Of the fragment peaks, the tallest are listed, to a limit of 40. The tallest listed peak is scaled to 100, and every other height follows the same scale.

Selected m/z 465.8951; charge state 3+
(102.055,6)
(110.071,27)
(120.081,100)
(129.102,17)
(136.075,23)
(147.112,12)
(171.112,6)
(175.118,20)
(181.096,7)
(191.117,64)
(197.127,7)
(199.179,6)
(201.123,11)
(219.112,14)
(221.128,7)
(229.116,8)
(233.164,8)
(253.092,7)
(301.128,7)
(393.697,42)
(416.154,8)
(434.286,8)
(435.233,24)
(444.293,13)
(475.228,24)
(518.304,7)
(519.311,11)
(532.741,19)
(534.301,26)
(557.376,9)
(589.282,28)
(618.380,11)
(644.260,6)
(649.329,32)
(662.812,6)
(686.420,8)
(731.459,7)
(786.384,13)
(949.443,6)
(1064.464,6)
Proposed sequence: AFLDYHDVPYR
Confidence: very high
PTMs: none
Elemental formula: C66H90N16O18
Error: +1.1 ppm
Matched intensity: 77%
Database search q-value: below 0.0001
Neutral mass: 1394.663 Da
Assignments:
imm F: 120.08
a2: 191.12
y6(2+): 393.70
y5: 649.33
y9(2+): 589.28
imm H: 110.07
y4: 534.30
y7(2+): 475.23
y3: 435.23
imm Y: 136.08
y1: 175.12
y8(2+): 532.74
b2: 219.11
y6: 786.38
internal LD-28: 201.12
internal LD: 229.12
internal DYH: 416.15
internal VP: 197.13
internal YH: 301.13
internal HD: 253.09
y10(2+): 662.81
y7: 949.44

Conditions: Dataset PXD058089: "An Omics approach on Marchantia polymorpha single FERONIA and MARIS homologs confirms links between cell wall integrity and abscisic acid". The sample was obtained from Marchantia polymorpha. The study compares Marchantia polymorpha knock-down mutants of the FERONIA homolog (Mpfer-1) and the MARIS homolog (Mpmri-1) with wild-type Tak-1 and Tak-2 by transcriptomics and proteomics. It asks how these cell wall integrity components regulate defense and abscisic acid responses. Experimental condition: run type: fraction series; material: thallus with rhizoids; pooled conditions: Tak-1, Tak-2, Mpfer-1, Mpmri-1; extract: strong cation exchange fractionation; fraction: SCX fraction 8. Proteolysis: trypsin. Measured on Q Exactive Plus (HCD).